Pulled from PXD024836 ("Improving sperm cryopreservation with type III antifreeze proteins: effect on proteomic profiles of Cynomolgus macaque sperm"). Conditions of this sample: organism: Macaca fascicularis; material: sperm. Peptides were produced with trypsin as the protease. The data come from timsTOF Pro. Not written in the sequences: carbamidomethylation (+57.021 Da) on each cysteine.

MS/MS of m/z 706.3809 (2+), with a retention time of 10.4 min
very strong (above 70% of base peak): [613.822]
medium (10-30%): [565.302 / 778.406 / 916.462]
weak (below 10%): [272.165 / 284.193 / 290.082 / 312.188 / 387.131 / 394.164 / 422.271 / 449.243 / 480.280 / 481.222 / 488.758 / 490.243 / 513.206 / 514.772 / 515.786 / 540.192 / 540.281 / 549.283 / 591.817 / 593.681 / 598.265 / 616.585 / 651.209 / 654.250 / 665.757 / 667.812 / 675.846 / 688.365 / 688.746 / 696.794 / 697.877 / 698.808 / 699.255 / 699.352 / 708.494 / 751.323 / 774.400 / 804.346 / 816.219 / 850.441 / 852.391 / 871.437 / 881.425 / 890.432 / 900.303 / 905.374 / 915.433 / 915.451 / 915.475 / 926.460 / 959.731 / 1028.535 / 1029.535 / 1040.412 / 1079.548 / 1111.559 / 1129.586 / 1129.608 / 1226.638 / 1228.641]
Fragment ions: {"y2": 272.165, "y6": 778.406, "y7": 915.475, "y8": 1028.535, "y8^2": 514.772, "y9": 1129.608, "y9^2": 565.302, "y10": 1226.638, "y10^2": 613.822, "b8": 926.460, "y9-H2O": 1111.559, "b5-NH3": 480.280, "prec-NH3^2": 697.877, "int PTI": 312.188, "int PTIH": 449.243, "y8+i": 1029.535}
Peptide call: GKPTIHYETLPR
Reliability: high
Mods: none; Calculated mass: 1410.7619 Da; Error: -10.4 ppm; Bonds covered: 7 of 11; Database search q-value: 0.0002; Precursor neutral mass: 1410.747 Da; Stretches of unproven order: G1-K2, Y7-E8, T9-L10, P11-R12